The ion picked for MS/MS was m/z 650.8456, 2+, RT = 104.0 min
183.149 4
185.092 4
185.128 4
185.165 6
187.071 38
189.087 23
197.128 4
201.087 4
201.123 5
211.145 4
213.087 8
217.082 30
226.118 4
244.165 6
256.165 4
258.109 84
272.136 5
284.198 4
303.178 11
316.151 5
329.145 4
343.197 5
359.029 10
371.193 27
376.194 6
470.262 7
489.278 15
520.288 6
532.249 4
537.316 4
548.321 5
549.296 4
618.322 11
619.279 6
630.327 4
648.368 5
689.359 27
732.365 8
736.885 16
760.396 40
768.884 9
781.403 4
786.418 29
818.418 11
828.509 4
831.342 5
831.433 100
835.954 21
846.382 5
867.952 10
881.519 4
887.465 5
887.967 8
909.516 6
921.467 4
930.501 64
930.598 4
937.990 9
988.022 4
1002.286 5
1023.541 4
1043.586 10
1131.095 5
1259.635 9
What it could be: {"DAALVAAAELSNR": 0.99}
Mods: none; Molecular formula: C54H93N17O20; Precursor error: -1.3 ppm; Explained intensity: 57%; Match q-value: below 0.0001; From protein: Probable chaperone protein ClpB 2 (clpB2, Q8KA87); Order not shown by the fragments: D1-A2, S11-R13
Explained peaks:
376.19 → y3
489.28 → y4
618.32 → y5
689.36 → y6
760.40 → y7
831.43 → y8
930.50 → y9
1043.59 → y10
187.07 → b2
258.11 → b3
371.19 → b4
470.26 → b5
272.14 → y2-NH3
549.30 → y11-NH3++
343.20 → a4
185.13 → internal AL
201.09 → internal AE
201.12 → internal LS
256.17 → internal AAL
284.20 → internal ALV
Probable co-eluting peptide: SEVVGRPLAYM[Oxidation]LSNDGAR, 3+, precursor 651.00. Ions: b2 217.08, y3 303.18, b3 316.15, y5 532.25, y6 619.28, y7 732.37, b9 909.52

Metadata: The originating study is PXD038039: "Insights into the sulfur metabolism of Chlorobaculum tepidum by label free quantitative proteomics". In terms of species, the sample is from Chlorobaculum tepidum TLS. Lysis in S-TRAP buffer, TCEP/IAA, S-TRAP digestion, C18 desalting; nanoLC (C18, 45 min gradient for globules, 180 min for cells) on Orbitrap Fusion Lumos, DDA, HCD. Sample conditions: material: whole cell lysate; time: 40 hours post incubation. Protease used: trypsin. Note that fragmentation was by HCD.